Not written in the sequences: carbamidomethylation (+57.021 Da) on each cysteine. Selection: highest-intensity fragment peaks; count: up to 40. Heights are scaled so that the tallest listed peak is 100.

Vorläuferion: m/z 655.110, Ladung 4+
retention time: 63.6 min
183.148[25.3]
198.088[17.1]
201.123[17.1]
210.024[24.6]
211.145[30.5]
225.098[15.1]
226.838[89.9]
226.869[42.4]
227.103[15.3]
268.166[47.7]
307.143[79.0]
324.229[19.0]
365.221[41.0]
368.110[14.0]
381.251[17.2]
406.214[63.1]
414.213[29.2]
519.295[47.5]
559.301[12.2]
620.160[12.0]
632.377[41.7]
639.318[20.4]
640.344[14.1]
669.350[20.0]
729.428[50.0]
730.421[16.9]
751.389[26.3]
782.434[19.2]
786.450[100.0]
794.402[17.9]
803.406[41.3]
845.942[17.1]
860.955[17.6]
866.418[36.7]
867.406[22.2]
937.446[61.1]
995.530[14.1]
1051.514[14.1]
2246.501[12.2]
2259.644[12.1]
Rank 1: IYHSHIDAPKDIASGLIGPLIVCK
Posterior probability: 99%
Modifications: only the fixed ones
Molecular formula: C119H193N31O33S
Matched intensity: 66%
Cleavages seen: 12 of 23
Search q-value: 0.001
Source protein: Ceruloplasmin (CP, F6PQ46)
Residues: 177-200
Precursor neutral mass: 2616.411 Da
Fragment matches: 183.148 (int PL-CO), 211.145 (int PL), 225.098 (int HS), 268.166 (int IGP), 307.143 (y2), 324.229 (int PLI), 365.221 (y6^2), 381.251 (int LIGP), 406.214 (y3), 414.213 (b3), 519.295 (y4), 632.377 (y5), 639.318 (b11^2), 729.428 (y6), 751.389 (b6), 786.450 (y7), 794.402 (b15-H2O^2), 803.406 (b15^2), 866.418 (b7), 937.446 (b8)

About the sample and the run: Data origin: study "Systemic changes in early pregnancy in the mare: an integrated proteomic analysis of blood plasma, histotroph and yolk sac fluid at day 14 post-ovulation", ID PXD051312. This sample is of Equus caballus origin. Sample details: health: non-pregnant; time: day 14 post-ovulation. Enzymatic digestion was performed using trypsin. The fragmentation method was HCD.